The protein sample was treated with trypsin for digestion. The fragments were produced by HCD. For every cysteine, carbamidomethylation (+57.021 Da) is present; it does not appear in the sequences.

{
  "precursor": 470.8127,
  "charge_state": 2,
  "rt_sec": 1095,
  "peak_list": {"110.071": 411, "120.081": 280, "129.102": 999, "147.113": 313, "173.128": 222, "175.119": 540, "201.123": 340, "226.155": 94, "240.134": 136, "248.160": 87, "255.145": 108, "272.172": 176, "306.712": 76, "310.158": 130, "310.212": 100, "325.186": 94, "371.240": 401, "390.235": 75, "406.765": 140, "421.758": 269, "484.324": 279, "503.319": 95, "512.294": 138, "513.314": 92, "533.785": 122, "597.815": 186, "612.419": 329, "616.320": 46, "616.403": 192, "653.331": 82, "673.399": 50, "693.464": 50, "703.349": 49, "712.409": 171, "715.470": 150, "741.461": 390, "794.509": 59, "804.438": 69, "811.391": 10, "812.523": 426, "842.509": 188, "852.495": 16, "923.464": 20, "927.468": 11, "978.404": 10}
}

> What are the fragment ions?
147.113 [y1+ +K] | 248.160 [y2+ +T] | 390.235 [y4+ +AA] | 503.319 [y5+ +I] | 616.403 [y6+ +I] | 715.470 [y7+ +V] | 812.523 [y8+ +P] | 406.765 [y8++] | 226.155 [b2+ +KP] | 693.464 [b7+] | 794.509 [b8+ +T] | 129.102 [y1-H2O+] | 310.212 [int PVI]

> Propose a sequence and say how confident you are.
KPVIIAATK (confident, 99%)

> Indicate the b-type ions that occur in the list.
b2, b7 and b8.

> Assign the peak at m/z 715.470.
The ion observed at m/z 715.470 is y7+. It represents the last 7 residues (VIIAATK), charge 1+.

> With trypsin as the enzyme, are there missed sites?
No missed sites.

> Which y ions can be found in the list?
y1, y2, y4, y5, y6, y7 and y8.